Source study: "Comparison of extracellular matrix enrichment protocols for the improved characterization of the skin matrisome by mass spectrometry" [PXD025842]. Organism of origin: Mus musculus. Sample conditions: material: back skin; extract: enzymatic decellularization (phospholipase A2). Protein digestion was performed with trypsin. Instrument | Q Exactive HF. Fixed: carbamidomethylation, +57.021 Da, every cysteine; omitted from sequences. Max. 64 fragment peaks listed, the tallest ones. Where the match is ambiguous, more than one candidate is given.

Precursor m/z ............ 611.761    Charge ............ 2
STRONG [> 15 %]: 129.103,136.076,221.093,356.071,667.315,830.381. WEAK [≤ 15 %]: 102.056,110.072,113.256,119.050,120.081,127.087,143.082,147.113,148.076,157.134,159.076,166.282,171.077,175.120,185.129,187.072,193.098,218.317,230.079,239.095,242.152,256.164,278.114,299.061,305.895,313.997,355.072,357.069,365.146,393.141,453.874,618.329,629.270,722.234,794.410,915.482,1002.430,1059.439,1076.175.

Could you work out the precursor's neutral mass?
Computed: 1221.507 Da. Method: (m/z − 1.00728) × 2.

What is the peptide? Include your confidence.
YGGDYGGGFSSR
Probability correct: 99%

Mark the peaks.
{"175.120": "y1", "667.315": "y7", "830.381": "y8", "1002.430": "y10", "221.093": "b2", "278.114": "b3", "393.141": "b4", "193.098": "a2", "365.146": "a4", "230.079": "int(GGD)", "120.081": "Imm-F", "136.076": "Imm-Y"}

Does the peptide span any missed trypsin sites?
No site was missed.

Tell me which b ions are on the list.
b2, b3 and b4.

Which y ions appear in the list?
y1, y7, y8 and y10.